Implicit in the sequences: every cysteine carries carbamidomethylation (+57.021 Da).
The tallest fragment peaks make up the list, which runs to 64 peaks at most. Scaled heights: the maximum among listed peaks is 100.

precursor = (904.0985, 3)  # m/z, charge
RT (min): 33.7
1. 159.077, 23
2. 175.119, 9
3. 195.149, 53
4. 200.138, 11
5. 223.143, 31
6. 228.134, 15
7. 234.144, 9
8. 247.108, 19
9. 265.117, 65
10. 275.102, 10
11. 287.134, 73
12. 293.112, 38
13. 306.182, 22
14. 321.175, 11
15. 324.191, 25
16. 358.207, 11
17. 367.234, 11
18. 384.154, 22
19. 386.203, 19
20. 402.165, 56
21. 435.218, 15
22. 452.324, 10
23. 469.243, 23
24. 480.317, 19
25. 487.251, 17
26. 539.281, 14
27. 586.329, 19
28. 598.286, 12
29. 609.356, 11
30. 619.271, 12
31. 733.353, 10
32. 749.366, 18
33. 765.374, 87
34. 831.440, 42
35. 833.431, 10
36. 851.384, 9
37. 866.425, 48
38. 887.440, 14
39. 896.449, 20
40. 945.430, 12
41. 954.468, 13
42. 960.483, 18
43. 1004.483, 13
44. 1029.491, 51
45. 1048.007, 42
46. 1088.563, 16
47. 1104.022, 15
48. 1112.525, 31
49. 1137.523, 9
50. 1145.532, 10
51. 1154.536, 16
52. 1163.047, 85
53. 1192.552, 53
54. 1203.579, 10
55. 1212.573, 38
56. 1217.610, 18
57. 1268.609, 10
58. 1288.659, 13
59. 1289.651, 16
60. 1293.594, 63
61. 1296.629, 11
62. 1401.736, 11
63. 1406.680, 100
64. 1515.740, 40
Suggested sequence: SAQVTESTDFNELAEKEPWLNSSK
Confidence: 99%
Modified residues: none; Calculated monoisotopic mass: 2709.2770 Da; Precursor mass error: -1.2 ppm; Bond coverage: 16 of 23; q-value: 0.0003; Residues whose order the peaks leave open: S1-A2, T8-D9, F10-E12, P18-L20, S23-K24
Peak assignments:
- 159.077: b2
- 234.144: y2
- 287.134: b3
- 321.175: y3
- 358.207: a4
- 386.203: b4
- 435.218: y4
- 469.243: b5-H2O
- 487.251: b5
- 598.286: b6-H2O
- 831.440: y7
- 887.440: y15-H2O 2+
- 896.449: y15 2+
- 960.483: y8
- 1004.483: y17 2+
- 1048.007: y18 2+
- 1088.563: y9
- 1104.022: y19-NH3 2+
- 1112.525: y19 2+
- 1154.536: y20-NH3 2+
- 1163.047: y20 2+
- 1203.579: y21-H2O 2+
- 1212.573: y21 2+
- 1217.610: y10
- 1288.659: y11
- 1289.651: y11 isotope
- 1401.736: y12

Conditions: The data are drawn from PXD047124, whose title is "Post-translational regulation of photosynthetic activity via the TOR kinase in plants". Organism(s): Nicotiana benthamiana. The sample: material: leaf; treatment: vehicle (DMSO). The digesting enzyme was trypsin. Peptides were fragmented with HCD and the spectra were recorded on Q Exactive.